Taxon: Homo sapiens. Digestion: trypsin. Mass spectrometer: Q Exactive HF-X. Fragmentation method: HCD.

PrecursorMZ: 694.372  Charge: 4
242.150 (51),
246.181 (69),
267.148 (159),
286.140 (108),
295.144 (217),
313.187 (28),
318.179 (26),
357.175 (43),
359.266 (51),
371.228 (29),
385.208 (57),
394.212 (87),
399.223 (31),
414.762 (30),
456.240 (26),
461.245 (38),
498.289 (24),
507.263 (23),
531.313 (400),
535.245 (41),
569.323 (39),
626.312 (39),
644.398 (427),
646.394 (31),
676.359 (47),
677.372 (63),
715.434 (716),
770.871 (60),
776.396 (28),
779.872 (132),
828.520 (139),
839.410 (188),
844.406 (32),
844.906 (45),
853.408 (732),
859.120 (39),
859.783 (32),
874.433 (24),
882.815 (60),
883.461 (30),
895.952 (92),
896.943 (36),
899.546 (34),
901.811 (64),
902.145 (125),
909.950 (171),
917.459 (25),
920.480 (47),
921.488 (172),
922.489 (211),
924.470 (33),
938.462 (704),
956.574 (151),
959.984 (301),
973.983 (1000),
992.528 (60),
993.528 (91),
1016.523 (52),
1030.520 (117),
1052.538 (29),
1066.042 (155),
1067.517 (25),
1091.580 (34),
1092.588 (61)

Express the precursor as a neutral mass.
2773.459 Da, which is the difference m/z − 1.00728 multiplied by 4.

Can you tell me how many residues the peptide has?
Peptide length = 27 residues.

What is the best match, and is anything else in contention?
AGADEERAETARLTSFIGAIAIGDLVK
Reliability: near certain, 99%

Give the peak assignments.
246.181	y2 +VK
359.266	y3 +L
531.313	y5 +GD
644.398	y6 +I
715.434	y7 +A
828.520	y8 +I
414.762	y8²⁺
899.546	y9 +A
956.574	y10 +G
859.120	y24³⁺
882.815	y25³⁺ +A
901.811	y26³⁺ +G
779.872	b15²⁺
853.408	b16²⁺ +F
909.950	b17²⁺ +I
938.462	b18²⁺ +G
973.983	b19²⁺ +A
1030.520	b20²⁺ +I
1066.042	b21²⁺ +A
770.871	b15-H2O²⁺
844.406	b16-H2O²⁺
844.906	b16-NH3²⁺
242.150	internal IGA
286.140	internal IGD
313.187	internal GAIA
318.179	internal FIG
357.175	internal AIGD
385.208	internal GDLV
399.223	internal IGDL
902.145	y26³⁺+i

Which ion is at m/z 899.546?
m/z 899.546 represents y9, namely the last 9 residues (AIAIGDLVK), charge 1+.

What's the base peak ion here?
The ion b19²⁺ accounts for m/z 973.983: the first 19 residues (AGADEERAETARLTSFIGA), charge 2+.

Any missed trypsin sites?
2: after R7 and R12.